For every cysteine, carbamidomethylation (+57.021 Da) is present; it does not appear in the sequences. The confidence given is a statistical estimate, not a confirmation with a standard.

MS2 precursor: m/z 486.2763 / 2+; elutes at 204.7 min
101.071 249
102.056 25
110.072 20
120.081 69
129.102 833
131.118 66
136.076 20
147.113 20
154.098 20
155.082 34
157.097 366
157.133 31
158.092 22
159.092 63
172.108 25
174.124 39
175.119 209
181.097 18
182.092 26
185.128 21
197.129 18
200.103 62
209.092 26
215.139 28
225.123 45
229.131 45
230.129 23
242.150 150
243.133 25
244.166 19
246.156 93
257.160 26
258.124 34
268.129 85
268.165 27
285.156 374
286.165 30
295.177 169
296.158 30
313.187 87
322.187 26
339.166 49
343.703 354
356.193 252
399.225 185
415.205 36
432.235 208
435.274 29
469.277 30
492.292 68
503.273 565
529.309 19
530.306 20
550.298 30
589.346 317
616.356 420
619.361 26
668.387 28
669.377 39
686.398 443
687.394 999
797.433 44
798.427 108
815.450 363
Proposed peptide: [Carbamyl]-IQAIAWAR
Confidence: almost certain
Formula: C44H70N14O11
Mass error: +3.3 ppm
Source protein: CTP synthase 1 (CTPS1, P17812)
Species: Homo sapiens
Peak annotations:
101.071 249 Q immonium
102.056 25 ?
110.072 20 ?
120.081 69 ?
129.102 833 a1
131.118 66 ?
136.076 20 ?
147.113 20 ?
154.098 20 ?
155.082 34 ?
157.097 366 b1
157.133 31 internal AI-CO
158.092 22 y1-NH3
159.092 63 W immonium
172.108 25 internal QA-CO
174.124 39 ?
175.119 209 y1
181.097 18 ?
182.092 26 ?
185.128 21 internal AI
197.129 18 ?
200.103 62 internal QA
209.092 26 ?
215.139 28 ?
225.123 45 ?
229.131 45 y2-NH3
230.129 23 internal AW-CO
242.150 150 ?
243.133 25 ?
244.166 19 ?
246.156 93 y2
257.160 26 a2
258.124 34 internal AW
268.129 85 b2-NH3
268.165 27 ?
285.156 374 b2
286.165 30 ?
295.177 169 ?
296.158 30 ?
313.187 87 internal QAI
322.187 26 ?
339.166 49 b3-NH3
343.703 354 ?
356.193 252 b3
399.225 185 ?
415.205 36 y3-NH3
432.235 208 y3
435.274 29 ?
469.277 30 b4
492.292 68 ?
503.273 565 y4
529.309 19 ?
530.306 20 ?
550.298 30 ?
589.346 317 ?
616.356 420 y5
619.361 26 ?
668.387 28 ?
669.377 39 ?
686.398 443 ?
687.394 999 y6
797.433 44 b7
798.427 108 y7-NH3
815.450 363 y7

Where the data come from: organism=Homo sapiens. Sample conditions: material: cell line; strain: KURAMOCHI. Peptides were produced with trypsin as the protease. Peptides were fragmented with HCD.